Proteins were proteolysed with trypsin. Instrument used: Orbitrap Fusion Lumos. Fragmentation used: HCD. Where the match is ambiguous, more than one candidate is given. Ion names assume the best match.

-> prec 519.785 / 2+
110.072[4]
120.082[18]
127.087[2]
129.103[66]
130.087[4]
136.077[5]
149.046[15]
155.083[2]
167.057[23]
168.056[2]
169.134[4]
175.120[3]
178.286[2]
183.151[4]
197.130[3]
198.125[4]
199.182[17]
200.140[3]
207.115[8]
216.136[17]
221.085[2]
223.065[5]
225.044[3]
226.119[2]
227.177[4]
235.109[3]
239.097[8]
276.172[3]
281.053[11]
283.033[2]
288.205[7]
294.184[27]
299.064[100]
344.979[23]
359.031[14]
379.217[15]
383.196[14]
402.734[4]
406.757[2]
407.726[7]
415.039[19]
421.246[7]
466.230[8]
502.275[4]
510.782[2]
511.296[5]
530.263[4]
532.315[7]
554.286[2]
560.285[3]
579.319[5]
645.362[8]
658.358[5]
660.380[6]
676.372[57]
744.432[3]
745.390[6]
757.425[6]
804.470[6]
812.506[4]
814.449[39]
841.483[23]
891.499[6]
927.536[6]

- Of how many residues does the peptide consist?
  Peptide length = 9 residues.

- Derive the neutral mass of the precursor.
  (m/z − 1.00728) × 2 = 1037.555 Da.

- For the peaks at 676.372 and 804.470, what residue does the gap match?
  The residue mass of lysine (K) is 128.095, which matches the gap of 128.098.

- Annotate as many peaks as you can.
  - 294.184: y2
- 466.230: y4
- 579.319: y5
- 676.372: y6
- 804.470: y7
- 402.734: y7++
- 891.499: y8
- 235.109: b2
- 745.390: b7
- 129.103: y1-H2O
- 130.087: y1-NH3
- 276.172: y2-H2O
- 658.358: y6-H2O
- 207.115: a2
- 510.782: p-H2O++
- 383.196: int. PIGD
- 530.263: int. PIGDF
- 120.082: F immonium

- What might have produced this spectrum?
  FSKPIGDFK, confident

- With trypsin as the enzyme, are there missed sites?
  Zero missed sites.

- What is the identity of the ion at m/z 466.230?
  Ion: y4. m/z: 466.230. Corresponds to the last 4 residues (GDFK), charge 1+.